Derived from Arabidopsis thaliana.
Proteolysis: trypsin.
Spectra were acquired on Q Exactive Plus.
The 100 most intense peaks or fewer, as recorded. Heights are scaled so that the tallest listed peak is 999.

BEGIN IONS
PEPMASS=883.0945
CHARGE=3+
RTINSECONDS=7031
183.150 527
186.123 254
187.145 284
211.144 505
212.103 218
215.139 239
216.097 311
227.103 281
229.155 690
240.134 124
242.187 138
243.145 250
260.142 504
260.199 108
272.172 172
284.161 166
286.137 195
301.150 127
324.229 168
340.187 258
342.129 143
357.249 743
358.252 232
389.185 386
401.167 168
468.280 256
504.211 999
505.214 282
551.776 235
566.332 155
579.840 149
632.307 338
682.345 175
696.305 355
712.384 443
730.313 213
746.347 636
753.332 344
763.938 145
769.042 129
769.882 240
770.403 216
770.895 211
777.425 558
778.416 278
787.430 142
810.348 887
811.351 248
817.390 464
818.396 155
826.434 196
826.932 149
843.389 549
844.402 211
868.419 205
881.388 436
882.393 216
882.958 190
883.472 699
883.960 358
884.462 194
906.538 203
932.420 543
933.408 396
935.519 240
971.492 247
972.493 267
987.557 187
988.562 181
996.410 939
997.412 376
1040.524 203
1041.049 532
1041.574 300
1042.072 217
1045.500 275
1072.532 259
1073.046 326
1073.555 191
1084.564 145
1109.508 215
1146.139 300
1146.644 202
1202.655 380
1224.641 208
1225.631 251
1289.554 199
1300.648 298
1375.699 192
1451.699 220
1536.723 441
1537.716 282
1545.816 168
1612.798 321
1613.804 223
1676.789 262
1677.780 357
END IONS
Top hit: MKEDPELKPILDEIDAGGPSAM(+15.99)M(+15.99)K
Assignment confidence: 99%
Molecular formula: C112H187N27O40S3
Theoretical neutral mass: 2646.2591 Da
Matched intensity: 39%
Backbone bonds with an ion: 12 of 23
Labelled peaks: {"696.31": "y6", "753.33": "y7", "810.35": "y8", "881.39": "y9", "996.41": "y10", "1109.51": "y11", "1676.79": "y16", "1072.53": "y20^2", "260.14": "b2", "389.19": "b3", "504.21": "b4", "730.31": "b6", "843.39": "b7", "971.49": "b8", "826.43": "b14^2", "632.31": "y6-64", "746.35": "y8-64", "817.39": "y9-64", "1045.50": "y11-64", "212.10": "internal-GGP", "324.23": "internal-PIL", "340.19": "internal-PEL", "342.13": "internal-EDP", "468.28": "internal-PELK", "505.21": "b4 13C", "811.35": "y8 13C", "818.40": "y9-64 13C", "826.93": "b14^2 13C", "882.39": "y9 13C", "972.49": "b8 13C", "997.41": "y10 13C", "1677.78": "y16 13C"}